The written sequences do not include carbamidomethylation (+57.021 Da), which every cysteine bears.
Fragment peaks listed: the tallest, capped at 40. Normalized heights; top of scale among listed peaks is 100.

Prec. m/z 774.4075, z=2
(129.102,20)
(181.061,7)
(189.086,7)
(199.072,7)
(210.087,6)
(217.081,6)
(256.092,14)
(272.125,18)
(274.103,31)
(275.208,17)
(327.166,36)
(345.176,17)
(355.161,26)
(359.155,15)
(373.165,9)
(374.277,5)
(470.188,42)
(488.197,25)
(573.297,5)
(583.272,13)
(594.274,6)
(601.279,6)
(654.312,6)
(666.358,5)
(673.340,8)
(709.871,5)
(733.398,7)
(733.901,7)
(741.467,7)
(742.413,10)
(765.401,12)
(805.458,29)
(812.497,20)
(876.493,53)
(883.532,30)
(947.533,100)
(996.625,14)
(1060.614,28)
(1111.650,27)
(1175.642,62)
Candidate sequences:
- ESGVDIAAGNM[Oxidation]LVKK (0.99)
Mods: oxidation on M11; Chemical formula: C65H114N18O23S; Precursor error: -1.3 ppm; Explained intensity: 84%; Bond coverage: 9 of 14; Protein match: Trifunctional purine biosynthetic protein adenosine-3 (GART, P22102); Position in protein: 439-453; Protein's organism: Homo sapiens
Annotation:
(129.102,20) "y_1-18"
(181.061,7) "unassigned"
(189.086,7) "a_2"
(199.072,7) "b_2-18"
(210.087,6) "unassigned"
(217.081,6) "b_2"
(256.092,14) "b_3-18"
(272.125,18) "int GVD"
(274.103,31) "b_3"
(275.208,17) "y_2"
(327.166,36) "unassigned"
(345.176,17) "a_4"
(355.161,26) "b_4-18"
(359.155,15) "int SGVD"
(373.165,9) "b_4"
(374.277,5) "y_3"
(470.188,42) "b_5-18"
(488.197,25) "b_5"
(573.297,5) "unassigned"
(583.272,13) "b_6-18"
(594.274,6) "unassigned"
(601.279,6) "b_6"
(654.312,6) "b_7-18"
(666.358,5) "unassigned"
(673.340,8) "unassigned"
(709.871,5) "unassigned"
(733.398,7) "unassigned"
(733.901,7) "unassigned"
(741.467,7) "unassigned"
(742.413,10) "unassigned"
(765.401,12) "precursor-18(2+)"
(805.458,29) "y_7"
(812.497,20) "y_8-64"
(876.493,53) "y_8"
(883.532,30) "y_9-64"
(947.533,100) "y_9"
(996.625,14) "unassigned"
(1060.614,28) "y_10"
(1111.650,27) "y_11-64"
(1175.642,62) "y_11"

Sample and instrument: Species sampled: Homo sapiens. The sample was digested using trypsin. The data were collected using HCD fragmentation.